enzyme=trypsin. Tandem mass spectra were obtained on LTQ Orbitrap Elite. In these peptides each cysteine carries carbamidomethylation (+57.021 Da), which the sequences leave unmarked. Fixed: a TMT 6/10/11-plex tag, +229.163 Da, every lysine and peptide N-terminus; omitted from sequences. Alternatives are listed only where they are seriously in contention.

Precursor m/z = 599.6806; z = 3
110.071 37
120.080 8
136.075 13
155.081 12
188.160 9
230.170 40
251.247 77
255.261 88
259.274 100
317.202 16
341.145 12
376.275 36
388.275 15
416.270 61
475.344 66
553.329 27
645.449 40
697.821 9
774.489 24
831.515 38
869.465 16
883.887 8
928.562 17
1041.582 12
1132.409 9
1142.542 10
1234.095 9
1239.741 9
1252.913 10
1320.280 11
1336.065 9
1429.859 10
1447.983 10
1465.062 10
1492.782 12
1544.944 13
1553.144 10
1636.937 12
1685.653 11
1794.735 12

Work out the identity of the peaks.
y1 +K 376.28
y2 +V 475.34
y4 +GI 645.45
y5 +E 774.49
y6 +G 831.52
y7 +P 928.56
b1 +S 317.20
b2 +V 416.27
b3 +H 553.33
b6 +TTN 869.47
a2 388.28
PG internal 155.08
PGEG internal 341.15
H immonium 110.07
tag ion 230.17

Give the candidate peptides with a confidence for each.
SVHTTNPGEGIVK [very strong, 99%]

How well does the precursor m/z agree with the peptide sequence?
The error is +0.1 ppm, given a calculated m/z of 599.6805.